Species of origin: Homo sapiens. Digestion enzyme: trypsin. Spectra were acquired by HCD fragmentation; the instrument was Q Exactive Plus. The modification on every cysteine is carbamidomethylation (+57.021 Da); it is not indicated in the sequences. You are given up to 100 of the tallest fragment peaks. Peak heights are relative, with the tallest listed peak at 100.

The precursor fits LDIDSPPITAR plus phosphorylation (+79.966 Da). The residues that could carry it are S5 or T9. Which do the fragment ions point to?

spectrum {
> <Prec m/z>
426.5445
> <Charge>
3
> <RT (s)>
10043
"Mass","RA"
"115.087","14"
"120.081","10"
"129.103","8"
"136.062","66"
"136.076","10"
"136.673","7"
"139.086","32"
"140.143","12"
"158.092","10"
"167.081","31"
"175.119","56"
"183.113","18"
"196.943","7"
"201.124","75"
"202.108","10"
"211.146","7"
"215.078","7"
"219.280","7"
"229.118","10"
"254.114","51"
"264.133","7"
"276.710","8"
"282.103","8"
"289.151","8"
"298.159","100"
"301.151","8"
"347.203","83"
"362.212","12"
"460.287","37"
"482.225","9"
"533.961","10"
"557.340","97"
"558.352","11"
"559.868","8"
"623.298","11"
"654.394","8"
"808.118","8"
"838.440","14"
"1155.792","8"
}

The modification is on S5: LDIDS(ph)PPITAR. The evidence from y3 at 347.203, y4 at 460.287 and y5 at 557.340 fits S5 and not T9.

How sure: 99%
Identified fragments: y5 (557.340); y3 (347.203); a2 (201.124); y1 (175.119); y4 (460.287); y8-H3PO4 (838.440); y7-H3PO4(2+) (362.212); b6-H3PO4 (623.298); y1-NH3 (158.092); b2 (229.118); y6 (654.394); internal PI (211.146)